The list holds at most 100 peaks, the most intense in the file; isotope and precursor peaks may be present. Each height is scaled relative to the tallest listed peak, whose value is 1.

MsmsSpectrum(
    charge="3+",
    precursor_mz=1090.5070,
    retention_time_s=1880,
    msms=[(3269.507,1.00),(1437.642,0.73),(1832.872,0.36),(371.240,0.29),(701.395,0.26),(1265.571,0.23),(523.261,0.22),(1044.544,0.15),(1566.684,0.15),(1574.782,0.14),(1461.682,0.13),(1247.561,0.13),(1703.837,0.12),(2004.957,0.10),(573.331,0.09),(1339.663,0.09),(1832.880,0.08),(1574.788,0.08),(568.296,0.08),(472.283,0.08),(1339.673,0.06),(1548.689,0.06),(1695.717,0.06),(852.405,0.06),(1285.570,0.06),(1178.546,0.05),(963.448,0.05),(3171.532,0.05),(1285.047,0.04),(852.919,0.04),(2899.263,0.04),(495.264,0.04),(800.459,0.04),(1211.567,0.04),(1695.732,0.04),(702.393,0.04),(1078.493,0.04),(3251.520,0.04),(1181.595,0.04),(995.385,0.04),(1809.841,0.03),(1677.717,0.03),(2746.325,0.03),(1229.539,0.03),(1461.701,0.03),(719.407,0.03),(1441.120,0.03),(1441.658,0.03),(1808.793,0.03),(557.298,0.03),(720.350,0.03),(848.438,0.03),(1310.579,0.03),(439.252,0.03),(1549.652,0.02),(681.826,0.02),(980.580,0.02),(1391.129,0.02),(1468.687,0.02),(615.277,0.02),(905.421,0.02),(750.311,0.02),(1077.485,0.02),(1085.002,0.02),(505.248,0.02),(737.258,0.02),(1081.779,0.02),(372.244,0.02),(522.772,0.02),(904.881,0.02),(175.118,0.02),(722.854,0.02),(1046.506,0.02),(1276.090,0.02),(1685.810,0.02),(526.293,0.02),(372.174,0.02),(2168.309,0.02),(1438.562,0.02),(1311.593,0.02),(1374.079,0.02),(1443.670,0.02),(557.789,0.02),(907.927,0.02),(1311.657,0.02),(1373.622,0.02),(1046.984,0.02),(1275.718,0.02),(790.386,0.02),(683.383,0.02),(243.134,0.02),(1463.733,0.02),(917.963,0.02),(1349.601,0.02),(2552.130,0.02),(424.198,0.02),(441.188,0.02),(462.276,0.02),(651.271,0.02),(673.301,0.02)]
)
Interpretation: HTGQVPVEDNTSPVIEEPES[Phospho]PM[Oxidation]VQTTPVR (confidence 0.99)
Mods: phosphorylation on S20 and oxidation on M22
Intensity explained: 79%
Cleavages seen: 21 of 28
Residues the ladder does not order: H1-Q4, P6-V7, P18-E19, P21-M22, P27-V28
Fragment matches:
175.118 → y1
371.240 → y3
472.283 → y4
573.331 → y5
701.395 → y6
800.459 → y7
1044.544 → y9
522.772 → y9^2
1211.567 → y10
1437.642 → y12
1566.684 → y13
1695.732 → y14
1808.793 → y15
2004.957 → y17
1046.506 → y18^2
1276.090 → y22^2
424.198 → b4
523.261 → b5
848.438 → b8
963.448 → b9
1077.485 → b10
1178.546 → b11
1265.571 → b12
681.826 → b13^2
1461.701 → b14
1574.782 → b15
1703.837 → b16
852.405 → b16^2
1832.872 → b17
1285.047 → b23^2
2899.263 → b26
683.383 → y6-18
557.298 → y10-98^2
1339.663 → y12-98
1468.687 → y13-98
1548.689 → y13-18
1549.652 → y13-17
1677.717 → y14-18
505.248 → b5-18
1247.561 → b12-18
673.301 → b13-17^2
1443.670 → b14-18
1685.810 → b16-18
907.927 → b17-18^2
2552.130 → b23-17
1391.129 → b25-17^2
1441.120 → b26-18^2
495.264 → a5
3269.507 → precursor
243.134 → internal-IE
372.174 → internal-IEE
439.252 → internal-PVIE
568.296 → internal-PVIEE
737.258 → internal-PES[Phospho]PM[Oxidation]V
372.244 → y3 13C
702.393 → y6 13C

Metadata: Proteolysis: trypsin. The spectra were recorded on TripleTOF 5600.